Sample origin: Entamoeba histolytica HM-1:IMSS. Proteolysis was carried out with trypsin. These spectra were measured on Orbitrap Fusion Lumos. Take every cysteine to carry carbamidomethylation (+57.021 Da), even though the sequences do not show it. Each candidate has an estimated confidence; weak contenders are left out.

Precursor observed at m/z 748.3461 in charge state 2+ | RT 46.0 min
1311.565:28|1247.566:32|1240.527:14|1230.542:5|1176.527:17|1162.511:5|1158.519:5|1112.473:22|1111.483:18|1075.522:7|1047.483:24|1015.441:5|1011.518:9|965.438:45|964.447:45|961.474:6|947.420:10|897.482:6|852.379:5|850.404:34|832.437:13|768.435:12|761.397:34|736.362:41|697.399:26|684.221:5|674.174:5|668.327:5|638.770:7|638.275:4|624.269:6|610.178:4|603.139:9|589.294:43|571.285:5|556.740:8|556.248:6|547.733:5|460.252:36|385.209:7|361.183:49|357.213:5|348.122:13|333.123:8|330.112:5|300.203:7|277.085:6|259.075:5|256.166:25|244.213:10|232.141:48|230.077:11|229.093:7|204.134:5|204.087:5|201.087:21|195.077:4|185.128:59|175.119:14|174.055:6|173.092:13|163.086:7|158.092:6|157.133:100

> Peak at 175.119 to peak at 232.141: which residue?
The residue matching the gap of 57.022 is glycine (G), residue mass 57.021.

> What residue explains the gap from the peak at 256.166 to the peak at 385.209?
Delta = 129.043; match: glutamate (E) (residue mass 129.043).

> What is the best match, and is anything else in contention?
AIAEM(ox)NNFEVEGR
Confidence in the match: 99%

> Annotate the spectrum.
{"a2": 157.133, "y1-NH3": 158.092, "internal AE-CO": 173.092, "y1": 175.119, "b2": 185.128, "internal AE": 201.087, "internal NN": 229.093, "y2": 232.141, "b3": 256.166, "internal EM(ox)-H2O": 259.075, "internal EM(ox)": 277.085, "internal AEM(ox)-H2O": 330.112, "internal AEM(ox)": 348.122, "a4": 357.213, "y3": 361.183, "b4": 385.209, "y4": 460.252, "y9-NH3 2+": 547.733, "y9 2+": 556.248, "y5-H2O": 571.285, "y5": 589.294, "y6": 736.362, "y7": 850.404, "y8-NH3": 947.420, "y8": 964.447, "y9-CH4SO": 1047.483, "y9": 1111.483, "y10-CH4SO": 1176.527, "y10": 1240.527, "y11-CH4SO": 1247.566, "y11": 1311.565}

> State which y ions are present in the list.
y1, y2, y3, y4, y5, y6, y7, y8, y9, y10 and y11.

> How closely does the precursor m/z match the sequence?
The computed m/z is 748.3459; the error is therefore +0.2 ppm.

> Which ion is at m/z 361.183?
m/z 361.183 is assigned as y3, that is, the last 3 residues (EGR), charge 1+.